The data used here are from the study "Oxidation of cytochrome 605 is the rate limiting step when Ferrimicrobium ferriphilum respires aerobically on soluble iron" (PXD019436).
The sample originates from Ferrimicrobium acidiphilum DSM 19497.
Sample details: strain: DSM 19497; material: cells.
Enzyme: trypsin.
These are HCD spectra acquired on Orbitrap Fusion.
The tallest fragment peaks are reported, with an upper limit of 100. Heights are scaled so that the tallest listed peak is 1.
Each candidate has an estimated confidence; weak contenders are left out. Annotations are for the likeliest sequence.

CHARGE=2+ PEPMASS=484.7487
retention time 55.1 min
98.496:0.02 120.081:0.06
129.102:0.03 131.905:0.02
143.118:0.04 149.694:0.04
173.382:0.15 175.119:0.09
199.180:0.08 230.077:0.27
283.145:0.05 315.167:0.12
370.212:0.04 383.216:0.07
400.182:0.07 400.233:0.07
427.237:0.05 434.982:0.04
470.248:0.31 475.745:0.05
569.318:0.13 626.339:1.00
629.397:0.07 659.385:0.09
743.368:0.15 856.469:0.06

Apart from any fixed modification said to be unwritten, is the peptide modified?
Negative.

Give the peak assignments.
y1 at 175.119 | y3 at 383.216 | y4 at 470.248 | y5 at 569.318 | y6 at 626.339 | y7++ at 370.212 | y9++ at 427.237 | b3 at 230.077 | b5 at 400.182 | precursor-H2O++ at 475.745 | internal-GVSA at 315.167

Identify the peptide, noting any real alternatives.
DGGIGVSAHR (very strong, 99%)

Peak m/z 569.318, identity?
m/z 569.318 is assigned as y5, that is, the last 5 residues (VSAHR), charge 1+.

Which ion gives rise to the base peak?
The peak at m/z 626.339 is y6: the last 6 residues (GVSAHR), charge 1+.

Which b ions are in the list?
b3 and b5.

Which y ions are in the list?
y1, y3, y4, y5, y6, y7 and y9.